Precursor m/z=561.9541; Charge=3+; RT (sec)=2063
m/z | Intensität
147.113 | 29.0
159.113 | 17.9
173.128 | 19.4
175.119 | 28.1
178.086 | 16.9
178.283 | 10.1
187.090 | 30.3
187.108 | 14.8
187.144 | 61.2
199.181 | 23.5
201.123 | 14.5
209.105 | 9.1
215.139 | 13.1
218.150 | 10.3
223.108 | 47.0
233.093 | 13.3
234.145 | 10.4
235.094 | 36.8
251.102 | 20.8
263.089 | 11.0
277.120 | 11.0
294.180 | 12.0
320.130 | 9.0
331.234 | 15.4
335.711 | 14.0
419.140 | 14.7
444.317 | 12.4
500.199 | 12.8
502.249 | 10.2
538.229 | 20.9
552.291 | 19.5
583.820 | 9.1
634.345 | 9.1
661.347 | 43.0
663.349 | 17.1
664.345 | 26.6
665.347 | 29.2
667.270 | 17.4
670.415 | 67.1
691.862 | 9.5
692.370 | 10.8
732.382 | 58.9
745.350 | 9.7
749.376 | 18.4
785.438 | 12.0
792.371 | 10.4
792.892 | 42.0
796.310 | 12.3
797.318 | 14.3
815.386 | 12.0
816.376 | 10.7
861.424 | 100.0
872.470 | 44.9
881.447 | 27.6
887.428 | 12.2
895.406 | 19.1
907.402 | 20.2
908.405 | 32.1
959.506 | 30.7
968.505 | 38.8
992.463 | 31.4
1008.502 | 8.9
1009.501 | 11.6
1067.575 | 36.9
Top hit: VSDDTVVSSKDKEFK
Assignment confidence: 0.99
PTMs: none
Formula: C72H118N18O28
Calculated monoisotopic mass: 1682.8363 Da
Mass error: +2.5 ppm
Neutral mass: 1682.840 Da
What each peak is:
y1: 147.113
a2: 159.113
b2: 187.108
y2: 294.180
b5-H2O: 500.199
y10²⁺: 583.820
y11²⁺: 634.345
y12²⁺: 691.862
y12²⁺ isotope: 692.370
y13²⁺: 749.376
y14²⁺: 792.892
y8: 968.505
y9: 1067.575
Looks chimeric with: MMEAGMNIAR, charge 2, m/z 562.26; its peaks: y1 175.119, b2 263.089, y6 661.347, y7 732.382, y8 861.424, y9 992.463

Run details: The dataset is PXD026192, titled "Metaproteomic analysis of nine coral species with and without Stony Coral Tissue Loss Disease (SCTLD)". The sample: organism: Pseudodiploria strigosa; material: coral nubbin (tissue with skeleton). The proteins had been digested by trypsin. Mass spectrometer used: Orbitrap Fusion Lumos.